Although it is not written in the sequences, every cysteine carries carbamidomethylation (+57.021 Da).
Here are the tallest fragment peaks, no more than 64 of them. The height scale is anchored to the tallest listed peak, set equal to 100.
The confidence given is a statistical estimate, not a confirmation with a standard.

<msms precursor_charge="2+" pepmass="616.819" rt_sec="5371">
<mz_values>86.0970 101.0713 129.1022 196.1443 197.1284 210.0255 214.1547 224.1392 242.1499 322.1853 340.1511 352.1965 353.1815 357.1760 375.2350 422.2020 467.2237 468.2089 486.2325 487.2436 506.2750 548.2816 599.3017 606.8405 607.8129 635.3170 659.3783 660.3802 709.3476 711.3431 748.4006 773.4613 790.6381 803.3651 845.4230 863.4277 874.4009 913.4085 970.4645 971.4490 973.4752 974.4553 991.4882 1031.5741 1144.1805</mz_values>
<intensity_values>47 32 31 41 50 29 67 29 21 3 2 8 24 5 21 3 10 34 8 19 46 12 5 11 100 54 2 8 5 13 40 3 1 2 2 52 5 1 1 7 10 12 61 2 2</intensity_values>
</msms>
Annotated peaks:
y3 +SLR: 375.2350
y4 +M: 506.2750
y5 +E: 635.3170
y6 +L: 748.4006
y7 +D: 863.4277
y8 +Q: 991.4882
b2 +QI: 242.1499
y7-H2O: 845.4230
y8-H2O: 973.4752
y8-NH3: 974.4553
y8-H2O++: 487.2436
b2-H2O: 224.1392
b3-H2O: 352.1965
b3-NH3: 353.1815
b4-H2O: 467.2237
b4-NH3: 468.2089
b6-H2O: 709.3476
a1: 101.0713
a2: 214.1547
precursor-H2O++: 607.8129
internal IQD: 357.1760
immonium L/I: 86.0970
Peptide call: QIQDLEMSLR
Reliability: near certain
Theoretical neutral mass: 1231.6231 Da
Share of listed intensity explained: 74%
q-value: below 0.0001
From protein: Myosin-4 (unc-54, P02566)
Protein positions: 962-971
Measured neutral mass: 1231.623 Da
Residues the ladder does not order: Q1-I2, S8-R10

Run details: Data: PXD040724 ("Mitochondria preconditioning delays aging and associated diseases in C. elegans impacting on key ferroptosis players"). The biological material was derived from Caenorhabditis elegans. About 4000 worms per sample lysed with a TissueLyser II, in-solution tryptic digestion, micro-SPE clean-up, LC-MS/MS on a Q Exactive. Experimental condition: material: whole worms; extract: tryptic digest of worm lysate. Peptides were generated by digestion with trypsin. Data acquired on Q Exactive.